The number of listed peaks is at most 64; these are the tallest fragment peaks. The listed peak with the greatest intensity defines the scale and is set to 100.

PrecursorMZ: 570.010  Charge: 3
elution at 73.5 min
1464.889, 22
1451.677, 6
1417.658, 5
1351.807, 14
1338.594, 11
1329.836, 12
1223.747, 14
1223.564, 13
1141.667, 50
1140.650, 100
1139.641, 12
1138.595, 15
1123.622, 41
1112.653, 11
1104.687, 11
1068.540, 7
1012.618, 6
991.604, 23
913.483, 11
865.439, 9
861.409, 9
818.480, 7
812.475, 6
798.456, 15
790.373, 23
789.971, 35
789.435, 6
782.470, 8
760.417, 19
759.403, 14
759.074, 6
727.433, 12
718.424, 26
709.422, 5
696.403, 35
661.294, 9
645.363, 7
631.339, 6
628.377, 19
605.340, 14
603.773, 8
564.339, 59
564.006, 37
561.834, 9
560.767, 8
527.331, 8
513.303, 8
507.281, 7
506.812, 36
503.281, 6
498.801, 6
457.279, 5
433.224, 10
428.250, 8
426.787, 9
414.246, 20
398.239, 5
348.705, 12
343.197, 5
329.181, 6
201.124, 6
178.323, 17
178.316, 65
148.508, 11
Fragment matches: 696.403 [y(6)], 348.705 [y(6)++], 398.239 [y(7)++], 991.604 [z(9)], 1104.687 [z(10)], 1329.836 [z(12)], 782.470 [z(14)++], 457.279 [b(8)++], 1012.618 [b(9)], 506.812 [b(9)++], 605.340 [c(5)], 718.424 [c(6)], 1223.747 [c(11)], 1351.807 [c(12)], 1464.889 [c(13)], 789.971 [c(14)++], 507.281 [c(4)-H], 564.006 [p-H2O+++], 564.339 [p-NH3+++]
Assignment: QYAKPLLVVPPQINK (confidence 99%)
PTMs: none | Chemical formula: C81H134N20O20 | Theoretical neutral mass: 1707.0083 Da | Bond coverage: 10 of 14 | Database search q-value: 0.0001 | Precursor neutral mass: 1707.008 Da

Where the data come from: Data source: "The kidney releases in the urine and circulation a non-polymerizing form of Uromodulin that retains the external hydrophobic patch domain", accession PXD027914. Experimental condition: organism: Homo sapiens; method: Orbitrap Fusion Lumos, trypsin digest, EThcD. The digesting enzyme was trypsin. The data were collected using EThcD fragmentation.